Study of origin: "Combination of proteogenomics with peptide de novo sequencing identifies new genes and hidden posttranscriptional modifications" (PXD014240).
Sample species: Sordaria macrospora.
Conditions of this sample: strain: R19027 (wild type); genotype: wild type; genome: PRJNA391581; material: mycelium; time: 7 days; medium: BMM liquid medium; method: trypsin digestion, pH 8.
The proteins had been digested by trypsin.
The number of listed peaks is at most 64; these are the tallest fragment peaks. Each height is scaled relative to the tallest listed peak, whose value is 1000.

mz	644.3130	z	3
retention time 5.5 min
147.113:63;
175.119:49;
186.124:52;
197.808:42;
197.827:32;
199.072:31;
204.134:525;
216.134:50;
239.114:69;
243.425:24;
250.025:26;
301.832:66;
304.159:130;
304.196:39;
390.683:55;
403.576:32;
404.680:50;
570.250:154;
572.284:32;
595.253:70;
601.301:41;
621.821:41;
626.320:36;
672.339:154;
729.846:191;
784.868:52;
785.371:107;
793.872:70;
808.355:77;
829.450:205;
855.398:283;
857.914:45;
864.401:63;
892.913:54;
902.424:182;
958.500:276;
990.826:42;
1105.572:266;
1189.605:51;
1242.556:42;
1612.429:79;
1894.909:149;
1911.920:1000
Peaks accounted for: {"147.113": "y1+", "204.134": "y2+", "829.450": "y8+", "958.500": "y9+", "1105.572": "y10+", "621.821": "y11++", "672.339": "y12++", "729.846": "y13++", "793.872": "y14++", "857.914": "y15++", "572.284": "y15+++", "601.301": "y16+++", "595.253": "b10++", "864.401": "b15++", "892.913": "b16++", "186.124": "y2-H2O+", "784.868": "y14-H2O++", "785.371": "y14-NH3++", "199.072": "b2-H2O+", "570.250": "b5-H2O+", "808.355": "b7-H2O+", "404.680": "b7-H2O++", "1242.556": "b11-H2O+", "855.398": "b15-H2O++", "216.134": "int SK", "239.114": "int TH"}
Proposed peptide: ESKQDTHFESARPVDGK
Probability correct: 99%
Could also be: n/a
Modifications: none; Calculated monoisotopic mass: 1929.9181 Da; Bond coverage: 12 of 16; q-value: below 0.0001; From protein: Uncharacterized protein (SMACR_05055, A0A8S8ZWZ1); Protein positions: 192-208; Organism: Sordaria macrospora; Order not shown by the fragments: A11-D15